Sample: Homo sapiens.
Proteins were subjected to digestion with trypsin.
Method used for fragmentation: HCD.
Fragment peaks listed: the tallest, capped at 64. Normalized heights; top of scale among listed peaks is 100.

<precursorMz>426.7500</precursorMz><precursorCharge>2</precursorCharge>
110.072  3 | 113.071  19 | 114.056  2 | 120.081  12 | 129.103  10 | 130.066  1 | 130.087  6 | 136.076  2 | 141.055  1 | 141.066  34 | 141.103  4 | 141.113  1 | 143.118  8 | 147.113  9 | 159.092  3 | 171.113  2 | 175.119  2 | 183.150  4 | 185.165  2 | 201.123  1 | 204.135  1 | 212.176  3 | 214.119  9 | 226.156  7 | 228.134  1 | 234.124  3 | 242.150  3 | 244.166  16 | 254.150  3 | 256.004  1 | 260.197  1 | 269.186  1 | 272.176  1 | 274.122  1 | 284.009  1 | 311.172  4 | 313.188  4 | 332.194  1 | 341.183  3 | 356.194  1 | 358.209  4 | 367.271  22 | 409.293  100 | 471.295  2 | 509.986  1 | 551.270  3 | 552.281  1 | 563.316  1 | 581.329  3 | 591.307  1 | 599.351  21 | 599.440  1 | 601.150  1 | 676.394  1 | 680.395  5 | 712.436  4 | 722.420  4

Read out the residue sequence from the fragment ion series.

The precursor ion (m/z 426.7500, charge 2+) has a neutral mass of 851.485 Da.

y series (read from the C-terminus; start 19.018, water plus a proton):
y1 147.113: +128.095 = K
y2 244.166: +97.053 = P
y3 358.209: +114.043 = N
y4 471.295: +113.086 = L/I
y? 599.351: +128.056 = tentatively Q, or A + G, order unknown
y? 712.436: +113.085 = L/I
Step from the last y ion to MH+: 140.06 = P with the terminal +43.01

b ladder, read from the N-terminal end, beginning with a proton (1.007):
b1 141.066: +140.059 = P with the terminal +43.01
b2 254.150: +113.084 = L/I
b3 311.172: +57.022 = G

Given the precursor mass, the b ion at 311.172 and the y ion at 471.295 break bonds that are 71.03 apart: A

The peptide (carb)-PIGALNPK is the match, with a theoretical mass of 851.487 Da. The masses do not tell L from I, so that choice is not read from the ladders.

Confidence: 99%
Identified fragments: 113.071 a1 | 129.103 y1-H2O | 130.087 y1-NH3 | 141.066 b1 | 147.113 y1 | 226.156 a2 | 242.150 int. IGA | 244.166 y2 | 254.150 b2 | 311.172 b3 | 341.183 y3-NH3 | 356.194 int. GALN | 358.209 y3 | 471.295 y4 | 599.351 y6 | 712.436 y7